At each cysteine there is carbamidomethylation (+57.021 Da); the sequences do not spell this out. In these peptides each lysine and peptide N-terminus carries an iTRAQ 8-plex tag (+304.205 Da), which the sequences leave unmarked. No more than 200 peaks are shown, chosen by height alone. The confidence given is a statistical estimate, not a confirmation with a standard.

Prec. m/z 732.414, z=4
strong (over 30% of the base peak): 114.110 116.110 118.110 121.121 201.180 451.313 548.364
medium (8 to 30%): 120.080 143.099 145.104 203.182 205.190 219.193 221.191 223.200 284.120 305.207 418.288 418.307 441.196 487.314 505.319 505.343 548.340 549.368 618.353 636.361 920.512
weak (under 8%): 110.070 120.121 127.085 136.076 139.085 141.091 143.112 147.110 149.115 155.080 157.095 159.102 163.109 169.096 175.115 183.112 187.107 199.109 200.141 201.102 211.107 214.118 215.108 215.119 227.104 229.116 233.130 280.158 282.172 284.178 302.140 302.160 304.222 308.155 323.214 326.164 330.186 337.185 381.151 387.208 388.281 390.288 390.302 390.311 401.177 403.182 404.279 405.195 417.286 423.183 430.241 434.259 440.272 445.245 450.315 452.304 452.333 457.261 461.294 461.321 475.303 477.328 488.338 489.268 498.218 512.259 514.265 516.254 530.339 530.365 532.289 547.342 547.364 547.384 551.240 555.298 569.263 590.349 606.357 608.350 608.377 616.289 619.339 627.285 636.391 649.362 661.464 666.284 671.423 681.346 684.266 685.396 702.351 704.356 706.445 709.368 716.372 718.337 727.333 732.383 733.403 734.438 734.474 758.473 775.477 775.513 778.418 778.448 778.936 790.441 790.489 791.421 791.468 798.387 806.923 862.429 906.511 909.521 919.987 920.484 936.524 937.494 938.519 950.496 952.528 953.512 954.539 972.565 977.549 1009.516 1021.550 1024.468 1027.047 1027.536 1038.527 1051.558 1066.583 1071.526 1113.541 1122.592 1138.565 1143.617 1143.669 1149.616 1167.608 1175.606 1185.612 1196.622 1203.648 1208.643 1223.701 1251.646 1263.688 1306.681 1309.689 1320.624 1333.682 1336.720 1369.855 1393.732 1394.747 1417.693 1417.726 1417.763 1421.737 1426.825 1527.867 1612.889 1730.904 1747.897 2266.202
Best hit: ISMPGFKGEGPEVDVNLPK
Assignment confidence: 99%
Modifications: only the fixed ones
Molecular formula: C111[13C]21H216N31[15N]3O37S
Matched intensity: 45%
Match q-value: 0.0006
Taxon: Felis catus
Ion assignments: 548.364: y2+, 114.110: reporter ion, 116.110: reporter ion, 121.121: reporter ion, 118.110: reporter ion, 451.313: y1+, 418.288: b1+, 636.361: b3+, 505.319: b2+, 487.314: b2-H2O+, 618.353: b3-H2O+, 549.368: y2+ isotope, 441.196: int(PEVD), 920.512: int(PGFKGE), 284.120: int(EGP), 608.377: a3+, 1027.047: b14++, 1612.889: b10+, 778.448: b9++, 661.464: y3+, 790.441: b5+, 919.987: b12++, 937.494: b6+, 685.396: b7++, 920.484: b12++ isotope, 120.121: reporter ion, 1426.825: b8+, 2266.202: b16+, 649.362: y9-NH3++, 791.468: int(PGFKG), 477.328: a2+, 758.473: y4-NH3+, 972.565: y6-NH3+, 390.302: a1+

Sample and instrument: Biological source: Felis catus. Recorded for this sample: time: 7 days post-infection. The proteins had been digested by trypsin. Measured on TripleTOF 5600.